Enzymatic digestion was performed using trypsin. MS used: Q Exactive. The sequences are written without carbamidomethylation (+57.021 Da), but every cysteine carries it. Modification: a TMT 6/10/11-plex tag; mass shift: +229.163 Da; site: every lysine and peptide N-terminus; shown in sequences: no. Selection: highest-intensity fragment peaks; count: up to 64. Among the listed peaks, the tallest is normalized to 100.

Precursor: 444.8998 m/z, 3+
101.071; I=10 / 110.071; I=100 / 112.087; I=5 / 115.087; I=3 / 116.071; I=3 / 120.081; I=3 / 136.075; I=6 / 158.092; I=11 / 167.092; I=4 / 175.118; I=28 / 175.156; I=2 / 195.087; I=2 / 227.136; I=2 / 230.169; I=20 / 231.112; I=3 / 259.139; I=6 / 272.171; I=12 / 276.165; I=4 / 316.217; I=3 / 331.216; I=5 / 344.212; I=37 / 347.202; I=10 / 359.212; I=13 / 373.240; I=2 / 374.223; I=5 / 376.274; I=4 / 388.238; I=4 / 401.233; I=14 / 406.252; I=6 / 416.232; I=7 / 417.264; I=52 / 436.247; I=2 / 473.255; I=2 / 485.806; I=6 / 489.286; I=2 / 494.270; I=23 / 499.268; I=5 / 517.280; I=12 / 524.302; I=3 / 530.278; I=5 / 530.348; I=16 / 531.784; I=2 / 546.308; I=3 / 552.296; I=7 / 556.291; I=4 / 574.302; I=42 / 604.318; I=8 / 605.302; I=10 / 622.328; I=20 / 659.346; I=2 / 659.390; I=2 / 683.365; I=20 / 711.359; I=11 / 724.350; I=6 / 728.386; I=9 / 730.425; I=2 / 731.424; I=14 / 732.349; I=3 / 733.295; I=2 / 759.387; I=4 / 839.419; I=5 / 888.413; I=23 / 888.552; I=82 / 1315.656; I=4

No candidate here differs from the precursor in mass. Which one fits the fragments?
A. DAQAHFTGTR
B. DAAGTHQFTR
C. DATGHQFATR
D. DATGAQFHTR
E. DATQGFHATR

Choice C, DATGHQFATR. Ion types: b and y; matched: 3 for A, 3 for B, 11 for C, 6 for D and 5 for E.

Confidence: very strong
Assignments: {"imm. Q": 101.071, "imm. H": 110.071, "imm. R-NH3": 112.087, "imm. F": 120.081, "y(1)-NH3+": 158.092, "int GH-CO": 167.092, "y(1)+": 175.118, "int GH": 195.087, "whole tag": 230.169, "y(2)-NH3+": 259.139, "y(2)+": 276.165, "y(3)+": 347.202, "a(2)+": 388.238, "b(2)+": 416.232, "a(3)+": 489.286, "y(4)+": 494.270, "b(3)-H2O+": 499.268, "b(3)+": 517.280, "a(4)+": 546.308, "b(4)-H2O+": 556.291, "b(4)+": 574.302, "y(5)-H2O+": 604.318, "y(5)-NH3+": 605.302, "y(5)+": 622.328, "a(5)+": 683.365, "b(5)+": 711.359, "y(6)+": 759.387, "b(6)+": 839.419}